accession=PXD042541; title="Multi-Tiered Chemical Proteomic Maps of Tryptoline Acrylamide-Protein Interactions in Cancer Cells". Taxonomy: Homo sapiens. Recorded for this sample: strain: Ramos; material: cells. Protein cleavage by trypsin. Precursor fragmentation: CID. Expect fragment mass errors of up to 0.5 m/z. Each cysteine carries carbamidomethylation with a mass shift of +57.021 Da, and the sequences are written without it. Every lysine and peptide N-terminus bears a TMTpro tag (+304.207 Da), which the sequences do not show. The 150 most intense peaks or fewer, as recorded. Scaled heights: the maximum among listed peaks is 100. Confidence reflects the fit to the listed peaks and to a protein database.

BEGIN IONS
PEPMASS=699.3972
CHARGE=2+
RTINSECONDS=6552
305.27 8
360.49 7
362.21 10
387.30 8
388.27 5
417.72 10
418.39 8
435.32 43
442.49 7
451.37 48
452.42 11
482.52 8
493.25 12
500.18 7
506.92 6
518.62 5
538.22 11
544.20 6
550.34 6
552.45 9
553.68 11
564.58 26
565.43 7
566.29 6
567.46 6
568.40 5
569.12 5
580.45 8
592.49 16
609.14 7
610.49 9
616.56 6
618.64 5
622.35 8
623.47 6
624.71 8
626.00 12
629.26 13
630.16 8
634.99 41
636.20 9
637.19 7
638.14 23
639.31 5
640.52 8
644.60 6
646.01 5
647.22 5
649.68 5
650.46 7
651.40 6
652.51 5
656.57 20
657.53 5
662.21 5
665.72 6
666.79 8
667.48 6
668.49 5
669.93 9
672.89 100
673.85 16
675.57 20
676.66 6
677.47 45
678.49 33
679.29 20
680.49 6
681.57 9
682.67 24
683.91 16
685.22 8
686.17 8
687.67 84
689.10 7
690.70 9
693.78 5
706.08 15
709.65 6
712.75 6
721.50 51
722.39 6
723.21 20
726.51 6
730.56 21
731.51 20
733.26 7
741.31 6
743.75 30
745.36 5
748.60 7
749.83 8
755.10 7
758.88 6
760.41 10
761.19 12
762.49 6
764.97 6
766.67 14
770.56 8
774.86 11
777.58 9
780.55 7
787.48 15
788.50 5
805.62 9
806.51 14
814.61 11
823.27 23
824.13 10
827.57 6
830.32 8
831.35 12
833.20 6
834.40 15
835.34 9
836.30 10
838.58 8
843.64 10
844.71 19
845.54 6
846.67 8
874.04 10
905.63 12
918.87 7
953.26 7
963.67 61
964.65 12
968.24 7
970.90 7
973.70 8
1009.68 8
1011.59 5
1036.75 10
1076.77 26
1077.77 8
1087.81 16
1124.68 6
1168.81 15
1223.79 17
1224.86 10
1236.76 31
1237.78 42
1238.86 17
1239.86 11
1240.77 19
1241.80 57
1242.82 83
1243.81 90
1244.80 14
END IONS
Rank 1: GMVEIELFR
Probability correct: 99%
Modified residues: only the fixed ones
Formula: C57[13C]7H105N13[15N]2O17S
Theoretical neutral mass: 1396.7709 Da
Share of listed intensity explained: 19%
Protein match: Structural maintenance of chromosomes protein 5 (SMC5, Q8IY18)
Location: 121-129
Observed mass: 1396.780 Da
Stretches of unproven order: I5-E6
Assignments: [(435.32, "y3"), (677.47, "y5"), (806.51, "y6"), (905.63, "y7"), (1036.75, "y8"), (362.21, "b1"), (493.25, "b2"), (592.49, "b3"), (721.50, "b4"), (963.67, "b6"), (1076.77, "b7"), (1223.79, "b8"), (305.27, "y2-NH3"), (418.39, "y3-NH3"), (564.58, "y4 or a3"), (690.70, "precursor-H2O²⁺"), (722.39, "b4+i"), (964.65, "b6+i"), (1077.77, "b7+i"), (1224.86, "b8+i")]